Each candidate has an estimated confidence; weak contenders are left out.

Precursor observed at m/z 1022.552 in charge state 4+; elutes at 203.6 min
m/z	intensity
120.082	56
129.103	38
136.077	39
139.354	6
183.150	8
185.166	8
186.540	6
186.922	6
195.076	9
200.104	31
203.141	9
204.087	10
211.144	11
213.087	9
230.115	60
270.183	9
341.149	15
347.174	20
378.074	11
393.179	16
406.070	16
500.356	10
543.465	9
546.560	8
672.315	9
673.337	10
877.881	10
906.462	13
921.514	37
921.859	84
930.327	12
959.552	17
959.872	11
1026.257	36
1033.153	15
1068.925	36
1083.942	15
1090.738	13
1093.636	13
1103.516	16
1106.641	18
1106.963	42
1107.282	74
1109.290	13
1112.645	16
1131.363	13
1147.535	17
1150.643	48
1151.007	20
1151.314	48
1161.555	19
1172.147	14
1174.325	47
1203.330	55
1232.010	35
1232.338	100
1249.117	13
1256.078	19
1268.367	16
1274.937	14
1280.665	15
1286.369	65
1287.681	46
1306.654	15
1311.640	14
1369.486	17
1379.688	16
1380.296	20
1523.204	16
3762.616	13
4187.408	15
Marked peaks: y20^2+ (1112.645), y25^3+ (921.514), y29^3+ (1068.925), y30^3+ (1106.641), y34^3+ (1232.010), y35^3+ (1286.369), b2 (230.115), b3 (393.179), b2-NH3 (213.087), b12-H2O (1306.654), Imm-F (120.082), Imm-Y (136.077), y34^3+ M+1 (1232.338)
Assignment: TQYSSAMLESLLPGIRDLSLPPVDRLGLQNDLFSLAR at M+1
Conf.: 0.60
Close rivals: none in contention
Observed mass: 4086.179 Da (M+1 peak)

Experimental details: This sample is of Homo sapiens origin. Sample details: strain: MDA-MB-231 bone tropic 1833 subclone; material: conditioned medium (secretome); treatment: hypoxia (1% oxygen); time: 24 h; medium: serum-free DMEM; method: label-free. The digesting enzyme was trypsin. The spectra were recorded with HCD fragmentation.